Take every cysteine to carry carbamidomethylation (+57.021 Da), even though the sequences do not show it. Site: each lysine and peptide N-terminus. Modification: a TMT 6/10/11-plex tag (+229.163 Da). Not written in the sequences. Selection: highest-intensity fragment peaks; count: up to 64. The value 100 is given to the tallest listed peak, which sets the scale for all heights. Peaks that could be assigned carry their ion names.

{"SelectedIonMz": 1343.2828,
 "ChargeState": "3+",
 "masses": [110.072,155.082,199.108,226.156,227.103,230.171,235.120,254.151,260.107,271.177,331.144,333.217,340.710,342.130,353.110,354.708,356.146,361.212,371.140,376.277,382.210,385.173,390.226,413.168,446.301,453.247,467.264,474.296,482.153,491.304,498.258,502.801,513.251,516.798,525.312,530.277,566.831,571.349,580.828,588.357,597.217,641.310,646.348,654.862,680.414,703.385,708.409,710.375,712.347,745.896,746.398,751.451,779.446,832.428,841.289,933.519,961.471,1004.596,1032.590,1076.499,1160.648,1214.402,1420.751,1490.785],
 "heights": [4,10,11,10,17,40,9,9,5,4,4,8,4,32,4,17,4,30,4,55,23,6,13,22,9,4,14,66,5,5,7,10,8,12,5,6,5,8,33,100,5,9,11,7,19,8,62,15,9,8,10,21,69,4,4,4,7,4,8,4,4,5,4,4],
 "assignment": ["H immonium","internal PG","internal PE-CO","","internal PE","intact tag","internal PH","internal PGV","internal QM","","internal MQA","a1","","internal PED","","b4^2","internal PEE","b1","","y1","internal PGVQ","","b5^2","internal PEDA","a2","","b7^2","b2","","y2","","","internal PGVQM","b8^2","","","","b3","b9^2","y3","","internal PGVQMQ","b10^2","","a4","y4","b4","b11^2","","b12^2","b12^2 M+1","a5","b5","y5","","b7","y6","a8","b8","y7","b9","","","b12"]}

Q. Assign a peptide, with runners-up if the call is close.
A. MLPHAPGVQMQAIPEDAIPEES(ph)GDEDEEDPDK (99%)

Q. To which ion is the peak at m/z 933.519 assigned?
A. The annotation at m/z 933.519 is b7, which stands for the first 7 residues (MLPHAPG), charge 1+.